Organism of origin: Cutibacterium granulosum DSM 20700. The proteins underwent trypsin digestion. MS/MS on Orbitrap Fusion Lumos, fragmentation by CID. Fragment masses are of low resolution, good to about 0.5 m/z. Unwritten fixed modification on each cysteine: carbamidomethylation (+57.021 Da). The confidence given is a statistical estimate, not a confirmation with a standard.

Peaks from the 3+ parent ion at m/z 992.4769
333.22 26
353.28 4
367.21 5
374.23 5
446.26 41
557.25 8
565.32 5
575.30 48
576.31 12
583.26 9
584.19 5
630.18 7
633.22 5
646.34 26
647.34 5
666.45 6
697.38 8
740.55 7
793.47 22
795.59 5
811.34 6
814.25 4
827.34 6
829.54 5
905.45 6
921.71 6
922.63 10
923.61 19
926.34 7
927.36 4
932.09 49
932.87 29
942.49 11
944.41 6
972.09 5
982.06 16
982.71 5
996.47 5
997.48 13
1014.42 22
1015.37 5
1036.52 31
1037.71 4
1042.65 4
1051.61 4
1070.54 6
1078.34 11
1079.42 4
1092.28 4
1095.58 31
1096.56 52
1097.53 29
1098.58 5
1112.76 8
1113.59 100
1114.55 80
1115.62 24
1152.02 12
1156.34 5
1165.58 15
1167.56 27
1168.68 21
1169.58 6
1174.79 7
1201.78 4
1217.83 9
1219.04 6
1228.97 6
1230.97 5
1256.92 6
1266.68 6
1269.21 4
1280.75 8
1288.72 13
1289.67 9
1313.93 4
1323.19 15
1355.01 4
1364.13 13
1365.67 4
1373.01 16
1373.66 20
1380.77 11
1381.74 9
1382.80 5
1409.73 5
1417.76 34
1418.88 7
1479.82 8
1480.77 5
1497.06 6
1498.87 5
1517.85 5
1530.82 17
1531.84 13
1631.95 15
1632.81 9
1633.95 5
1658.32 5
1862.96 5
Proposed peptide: ETANSYYNAVPGIVSEIMDQFAELTGR
Probability correct: 99%
Molecular formula: C130H199N33O45S; Mass error: +2.4 ppm; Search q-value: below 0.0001; Measured neutral mass: 2974.409 Da; Residues the ladder does not order: E1-T2, A3-A9, P11-I13, E16-I17, D19-Q20, T25-R27
Assignments:
333.22,y3
446.26,y4
575.30,y5
646.34,y6
793.47,y7
1036.52,y9
1167.56,y10
1409.73,y12
1862.96,y17
932.09,y17^2+
1373.66,y25^2+
1014.42,b9
1113.59,b10
1380.77,b13
1479.82,b14
1165.58,b21^2+
811.34,b7-H2O
926.34,b8-NH3
996.47,b9-H2O
997.48,b9-NH3
1095.58,b10-H2O
1096.56,b10-NH3
1280.75,y23^2+ or y11
576.31,y5 13C
647.34,y6 13C
927.36,b8-NH3 13C
1015.37,b9 13C
1037.71,y9 13C
1097.53,b10-NH3 13C
1114.55,b10 13C
1168.68,y10 13C
1381.74,b13 13C
1480.77,b14 13C